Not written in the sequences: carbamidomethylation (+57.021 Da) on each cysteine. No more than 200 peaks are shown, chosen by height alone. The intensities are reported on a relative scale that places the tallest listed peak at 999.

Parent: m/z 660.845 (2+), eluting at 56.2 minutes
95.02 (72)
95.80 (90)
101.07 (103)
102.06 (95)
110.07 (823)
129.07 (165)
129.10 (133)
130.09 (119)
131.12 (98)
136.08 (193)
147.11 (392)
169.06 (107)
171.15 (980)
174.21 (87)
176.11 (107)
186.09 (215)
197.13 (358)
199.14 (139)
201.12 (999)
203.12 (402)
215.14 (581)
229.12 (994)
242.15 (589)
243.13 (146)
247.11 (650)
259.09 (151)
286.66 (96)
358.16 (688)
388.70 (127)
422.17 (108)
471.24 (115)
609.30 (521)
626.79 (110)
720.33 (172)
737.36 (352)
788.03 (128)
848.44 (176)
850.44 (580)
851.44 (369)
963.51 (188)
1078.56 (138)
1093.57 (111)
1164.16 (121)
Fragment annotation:
| m/z | ion |
|---|---|
| 147.11 | y1 +K |
| 609.30 | y5 |
| 737.36 | y6 +Q |
| 850.44 | y7 +L |
| 229.12 | b2 +VE |
| 358.16 | b3 +E |
| 129.10 | y1-18 |
| 130.09 | y1-17 |
| 720.33 | y6-17 |
| 201.12 | a2 |
| 186.09 | QG internal |
| 215.14 | EI-28 internal |
| 242.15 | LQ internal |
| 243.13 | EI internal |
| 259.09 | EE internal |
| 101.07 | immonium Q |
| 102.06 | immonium E |
| 136.08 | immonium Y |
| 851.44 | y7 isotope |
Proposed sequence: VEEILQNQGYK - 99%
Bond coverage: 6 of 10
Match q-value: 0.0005

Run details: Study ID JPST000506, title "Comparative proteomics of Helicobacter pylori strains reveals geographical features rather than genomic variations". Experimental condition: organism: Helicobacter pylori. Protease: trypsin.